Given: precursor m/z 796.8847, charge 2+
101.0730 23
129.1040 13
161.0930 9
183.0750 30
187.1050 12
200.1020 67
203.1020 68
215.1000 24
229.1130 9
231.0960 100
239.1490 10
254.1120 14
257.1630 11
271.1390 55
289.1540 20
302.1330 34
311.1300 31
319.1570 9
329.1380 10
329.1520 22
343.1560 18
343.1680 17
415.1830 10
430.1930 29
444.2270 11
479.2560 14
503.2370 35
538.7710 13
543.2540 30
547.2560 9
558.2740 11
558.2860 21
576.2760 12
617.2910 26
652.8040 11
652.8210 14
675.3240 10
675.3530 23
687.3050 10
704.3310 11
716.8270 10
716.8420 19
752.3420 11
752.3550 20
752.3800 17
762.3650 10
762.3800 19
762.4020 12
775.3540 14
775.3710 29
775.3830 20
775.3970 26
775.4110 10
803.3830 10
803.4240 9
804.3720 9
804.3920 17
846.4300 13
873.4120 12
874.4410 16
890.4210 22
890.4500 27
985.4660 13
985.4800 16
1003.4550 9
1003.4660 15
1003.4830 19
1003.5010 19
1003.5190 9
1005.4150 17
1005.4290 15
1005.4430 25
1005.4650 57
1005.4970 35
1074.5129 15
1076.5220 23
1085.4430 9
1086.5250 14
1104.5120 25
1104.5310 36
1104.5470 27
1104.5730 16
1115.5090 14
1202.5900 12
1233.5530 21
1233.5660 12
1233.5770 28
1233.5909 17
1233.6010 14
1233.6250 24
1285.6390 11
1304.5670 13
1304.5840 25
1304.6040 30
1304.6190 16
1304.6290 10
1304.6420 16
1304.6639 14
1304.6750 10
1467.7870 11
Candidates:
1. TEAQKGFQDVEAQAA, probability 99%
Mods: none | Molecular formula: C67H105N19O26 | Calculated monoisotopic mass: 1591.7478 Da | Bonds covered: 12 of 14 | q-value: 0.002 | Protein's organism: Homo sapiens | Neutral mass: 1591.755 Da | Residues whose order the peaks leave open: T1-E2, G6-F7
Annotated peaks: 231.0960 = b2 | 203.1020 = a2 | 1005.4650 = b9 | 271.1390 = y3-H2O | 1104.5310 = b10 | 503.2370 = b9^2 | 302.1330 = b3 | 430.1930 = b4 | 1233.5770 = b11 | 890.4500 = b8 | 617.2910 = b11^2 | 101.0730 = Q immonium | 558.2860 = b5 | 289.1540 = y3 | 752.3550 = b14^2 | 716.8420 = b13^2 | 762.3800 = b7 | 343.1560 = y4-NH3 | 1304.6190 = b12 | 1086.5250 = b10-H2O | 873.4120 = b8-NH3 | 652.8040 = b12^2 | 415.1830 = internal DVEA | 161.0930 = y2

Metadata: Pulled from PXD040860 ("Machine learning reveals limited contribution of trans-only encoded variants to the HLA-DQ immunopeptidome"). The sample is from Homo sapiens. Sample details: run type: fraction series; strain: IHW09004; material: HLA-homozygous B lymphoblastoid cells; medium: RPMI with 15% fetal bovine serum and sodium pyruvate; extract: HLA-DQ-bound peptides (SPVL3 antibody affinity eluate); fraction: RP-HPLC fraction 18. No protease digestion was performed before the peptides were measured. The instrument was TripleTOF 5600.